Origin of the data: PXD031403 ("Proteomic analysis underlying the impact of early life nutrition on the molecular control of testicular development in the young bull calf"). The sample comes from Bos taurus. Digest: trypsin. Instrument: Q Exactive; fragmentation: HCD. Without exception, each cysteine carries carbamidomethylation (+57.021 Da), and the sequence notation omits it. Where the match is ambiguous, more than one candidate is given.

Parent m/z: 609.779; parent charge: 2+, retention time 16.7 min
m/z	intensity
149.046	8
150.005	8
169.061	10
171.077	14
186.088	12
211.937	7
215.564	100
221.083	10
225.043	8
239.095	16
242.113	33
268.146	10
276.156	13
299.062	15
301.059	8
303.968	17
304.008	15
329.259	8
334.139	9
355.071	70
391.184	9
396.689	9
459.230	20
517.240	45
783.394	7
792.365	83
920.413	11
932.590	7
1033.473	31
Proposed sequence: GQP[Oxidation]GAP[Oxidation]GYP[Oxidation]GNR
Match confidence: 40%
Other contenders: none
Neutral mass: 1217.543 Da
Explained peaks: 169.06 [b2-NH3]; 186.09 [b2]; 242.11 [P[Oxidation]GA internal]; 334.14 [P[Oxidation]GY internal]; 396.69 [y7^2]; 459.23 [y4]; 517.24 [y10^2]; 792.37 [y7]; 920.41 [y9]; 1033.47 [y10]